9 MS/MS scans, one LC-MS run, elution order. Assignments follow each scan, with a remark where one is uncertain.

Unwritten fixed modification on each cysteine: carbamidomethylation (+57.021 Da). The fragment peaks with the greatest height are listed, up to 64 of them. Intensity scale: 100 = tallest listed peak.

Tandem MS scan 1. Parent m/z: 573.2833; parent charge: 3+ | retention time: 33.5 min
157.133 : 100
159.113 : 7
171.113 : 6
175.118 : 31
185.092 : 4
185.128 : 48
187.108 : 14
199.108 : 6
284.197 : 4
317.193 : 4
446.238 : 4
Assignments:
y1: 175.12
y3: 317.19
y4: 446.24
b2: 185.13
b3: 284.20
a2: 157.13
internal VS-CO: 159.11
internal PT-CO: 171.11
internal SP: 185.09
internal VS: 187.11
internal PT: 199.11
Top candidate: ALVSPTSSDEEREAAR
Estimated confidence: fairly high, 90%
Precursor error: +0.1 ppm

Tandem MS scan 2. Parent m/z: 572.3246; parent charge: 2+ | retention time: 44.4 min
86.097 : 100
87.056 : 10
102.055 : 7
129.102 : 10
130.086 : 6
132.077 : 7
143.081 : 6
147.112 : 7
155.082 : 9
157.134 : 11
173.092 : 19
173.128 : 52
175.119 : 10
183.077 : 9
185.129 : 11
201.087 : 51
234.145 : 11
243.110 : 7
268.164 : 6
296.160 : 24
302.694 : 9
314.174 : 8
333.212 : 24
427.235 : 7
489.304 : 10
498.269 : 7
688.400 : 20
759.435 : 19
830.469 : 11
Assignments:
y1: 147.11
y2: 234.15
y3: 333.21
y5: 489.30
y8: 688.40
y9: 759.44
y10: 830.47
b2: 201.09
b3: 314.17
y1-H2O: 129.10
y1-NH3: 130.09
b2-H2O: 183.08
b3-H2O: 296.16
a1: 102.06
a2: 173.09
internal AA: 143.08
internal AI-CO: 157.13
internal AI: 185.13
immonium L/I: 86.10
Top candidate: EAIAAGAAGVVSK
Estimated confidence: medium, 70%
Other candidates: EALAAGAAGVVSK, very low, 30%

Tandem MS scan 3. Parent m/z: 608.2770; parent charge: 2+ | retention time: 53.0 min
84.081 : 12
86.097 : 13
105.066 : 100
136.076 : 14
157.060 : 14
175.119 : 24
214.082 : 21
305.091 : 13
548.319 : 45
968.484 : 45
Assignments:
y1: 175.12
y4: 548.32
y8: 968.48
b3: 305.09
immonium L/I: 86.10
immonium Y: 136.08
Top candidate: SCGAYEPYLR
Estimated confidence: fairly high, 90%
Precursor error: +0.4 ppm

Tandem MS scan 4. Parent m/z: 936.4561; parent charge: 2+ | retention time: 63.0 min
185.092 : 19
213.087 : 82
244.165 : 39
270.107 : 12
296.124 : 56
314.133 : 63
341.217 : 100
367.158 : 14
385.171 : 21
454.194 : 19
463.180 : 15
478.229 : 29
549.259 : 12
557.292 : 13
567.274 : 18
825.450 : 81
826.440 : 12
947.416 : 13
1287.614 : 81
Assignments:
y2: 244.17
y3: 341.22
y9: 825.45
y13: 1287.61
b2: 213.09
b3: 314.13
b4: 385.17
b3-H2O: 296.12
b4-H2O: 367.16
b5-H2O: 454.19
b6-H2O: 567.27
a2: 185.09
internal PSYD: 463.18
Top candidate: PDTASLPSYDPSAGATPPK
Estimated confidence: fairly high, 90%
Precursor error: +1.5 ppm

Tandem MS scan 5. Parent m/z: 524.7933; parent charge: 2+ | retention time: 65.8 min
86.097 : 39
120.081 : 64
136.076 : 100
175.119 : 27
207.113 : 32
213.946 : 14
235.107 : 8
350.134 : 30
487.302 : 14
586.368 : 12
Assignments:
y1: 175.12
y5: 487.30
y6: 586.37
b2: 235.11
b3: 350.13
a2: 207.11
immonium L/I: 86.10
immonium Y: 136.08
Top candidate: YADLVLAAGR
Estimated confidence: high, 99%
Precursor error: +0.7 ppm

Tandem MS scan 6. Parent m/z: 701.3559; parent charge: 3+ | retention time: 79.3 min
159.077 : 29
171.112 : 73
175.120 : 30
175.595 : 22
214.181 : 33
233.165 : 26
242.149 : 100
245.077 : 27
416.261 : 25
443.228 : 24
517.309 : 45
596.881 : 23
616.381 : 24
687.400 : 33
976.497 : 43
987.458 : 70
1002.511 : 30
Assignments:
y1: 175.12
y4: 416.26
y5: 517.31
y6: 616.38
y10: 1002.51
b2: 159.08
b5: 443.23
b10: 987.46
internal AV: 171.11
internal IGA: 242.15
internal DE: 245.08
Top candidate: TGAGRPFADNLADEAVTIGAR
Estimated confidence: fairly high, 90%
Precursor error: -4.4 ppm

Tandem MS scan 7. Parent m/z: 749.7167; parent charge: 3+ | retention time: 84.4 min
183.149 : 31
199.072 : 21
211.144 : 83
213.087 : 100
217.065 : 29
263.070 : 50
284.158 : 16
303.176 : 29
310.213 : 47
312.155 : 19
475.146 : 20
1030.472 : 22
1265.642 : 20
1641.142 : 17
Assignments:
y12: 1265.64
b2: 263.07
b4: 475.15
b2-CH4SO: 199.07
Top candidate: M[Oxidation]DPDVPLVVSEVNPHAIAEAK
Estimated confidence: low, 60%

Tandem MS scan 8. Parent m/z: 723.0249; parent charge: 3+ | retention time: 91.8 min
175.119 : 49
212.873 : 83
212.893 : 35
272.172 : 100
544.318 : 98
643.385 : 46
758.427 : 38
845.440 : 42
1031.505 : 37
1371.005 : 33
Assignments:
y1: 175.12
y5: 544.32
y6: 643.39
y8: 845.44
y10: 1031.51
Top candidate: WKDYSTLEIDASDVVGNVR
Estimated confidence: fairly high, 90%
Precursor error: -3.0 ppm

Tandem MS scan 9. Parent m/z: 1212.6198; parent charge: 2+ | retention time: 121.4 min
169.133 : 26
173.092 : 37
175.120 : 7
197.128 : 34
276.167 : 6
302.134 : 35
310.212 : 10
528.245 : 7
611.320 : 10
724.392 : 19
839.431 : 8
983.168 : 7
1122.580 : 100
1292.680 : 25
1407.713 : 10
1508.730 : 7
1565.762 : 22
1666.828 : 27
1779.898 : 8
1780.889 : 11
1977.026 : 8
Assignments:
y1: 175.12
y2: 276.17
y5: 611.32
y6: 724.39
y7: 839.43
y10: 1122.58
y12: 1292.68
y13: 1407.71
y14: 1508.73
y15: 1565.76
y16: 1666.83
y17: 1779.90
b2: 173.09
b3: 302.13
b5-H2O: 528.25
internal PV-CO: 169.13
internal PV: 197.13
internal PVL: 310.21
y17 13C: 1780.89
Top candidate: TAEFPVLTGTDGIPSVDISTFTR
Estimated confidence: high, 99%
Precursor error: +1.2 ppm

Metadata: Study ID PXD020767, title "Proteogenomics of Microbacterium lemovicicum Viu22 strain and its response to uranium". Sample origin: Microbacterium sp. LEw-1055. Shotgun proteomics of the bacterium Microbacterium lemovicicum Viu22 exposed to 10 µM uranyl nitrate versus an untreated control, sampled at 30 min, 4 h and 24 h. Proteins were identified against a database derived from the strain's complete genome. The sample: strain: Viu22. The digesting enzyme was trypsin. For these measurements the instrument was Q Exactive HF.